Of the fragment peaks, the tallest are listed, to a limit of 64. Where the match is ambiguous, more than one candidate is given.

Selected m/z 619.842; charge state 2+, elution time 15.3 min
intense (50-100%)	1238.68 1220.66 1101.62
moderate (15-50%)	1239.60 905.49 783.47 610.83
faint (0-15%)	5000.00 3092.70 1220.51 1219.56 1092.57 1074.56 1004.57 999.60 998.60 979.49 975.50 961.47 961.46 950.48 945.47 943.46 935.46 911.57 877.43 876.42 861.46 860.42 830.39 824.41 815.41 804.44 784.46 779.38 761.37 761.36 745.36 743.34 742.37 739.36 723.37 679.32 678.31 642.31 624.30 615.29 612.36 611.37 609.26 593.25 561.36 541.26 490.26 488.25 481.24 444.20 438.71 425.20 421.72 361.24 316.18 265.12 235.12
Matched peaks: 361.24 y3 | 561.36 y5 | 804.44 y7 | 905.49 y8 | 1004.57 y9 | 1101.62 y10 | 235.12 b2 | 678.31 b6 | 779.38 b7 | 979.49 b9 | 490.26 b9^2+ | 1092.57 b10 | 316.18 b3-18 | 761.36 b7-18 | 860.42 b8-18 | 961.47 b9-18 | 481.24 b9-18^2+ | 1074.56 b10-18 | 610.83 p-18^2+ | 1238.68 p | 541.26 int. PVTNE | 642.31 int. PVTNET
Best candidate: HPVTNETVTIK, 99%
Chemical formula: C54H91N15O18; Neutral mass: 1237.669 Da; Order taken from the database: N5-E6

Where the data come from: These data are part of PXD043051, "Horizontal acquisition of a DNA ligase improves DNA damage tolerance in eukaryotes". Organism of origin: Adineta vaga. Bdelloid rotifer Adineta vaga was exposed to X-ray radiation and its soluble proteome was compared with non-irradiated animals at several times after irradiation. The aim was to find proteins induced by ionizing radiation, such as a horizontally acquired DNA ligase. Conditions of this sample: material: whole animal soluble protein extract. Enzyme used for proteolysis: trypsin. Note that the instrument was timsTOF Pro.